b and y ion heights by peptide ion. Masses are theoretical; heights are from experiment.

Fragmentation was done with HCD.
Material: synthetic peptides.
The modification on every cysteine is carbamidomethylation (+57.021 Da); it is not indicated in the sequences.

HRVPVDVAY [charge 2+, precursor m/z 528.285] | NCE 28
[
182.081 | 32 y1
253.118 | 27 y2
294.167 | 4 b2
295.182 | 3 b5^2+
352.187 | 1 y3
352.696 | 80 b6^2+
393.236 | 5 b3
402.230 | 100 b7^2+
437.748 | 68 b8^2+
589.357 | 6 b5
663.335 | 2 y6
704.384 | 52 b6
762.403 | 1 y7
803.452 | 44 b7
874.489 | 33 b8
918.504 | 1 y8
]

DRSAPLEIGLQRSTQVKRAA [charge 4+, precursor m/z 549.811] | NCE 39
[
161.092 | 1 y2
264.132 | 14 b5^2+
272.135 | 2 b2
317.193 | 3 y3
359.167 | 3 b3
385.196 | 3 b7^2+
430.204 | 64 b4
438.925 | 2 y12^3+
445.288 | 5 y4
476.620 | 2 y13^3+
508.802 | 2 y9^2+
527.257 | 2 b5
544.357 | 3 y5
572.831 | 10 y10^2+
613.358 | 6 y17^3+
629.373 | 14 y11^2+
640.341 | 34 b6
657.884 | 100 y12^2+
672.415 | 3 y6
714.426 | 44 y13^2+
769.384 | 41 b7
773.463 | 1 y7
778.947 | 23 y14^2+
835.489 | 4 y15^2+
860.495 | 5 y8
939.489 | 2 b9
]

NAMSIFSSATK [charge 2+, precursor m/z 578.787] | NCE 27
[
147.113 | 3 y1
186.087 | 49 b2
248.160 | 3 y2
317.128 | 34 b3
319.198 | 3 y3
404.160 | 8 b4
406.230 | 5 y4
486.247 | 7 y9^2+
493.262 | 14 y5
640.330 | 48 y6
753.414 | 27 y7
840.446 | 100 y8
971.487 | 72 y9
1042.524 | 4 y10
]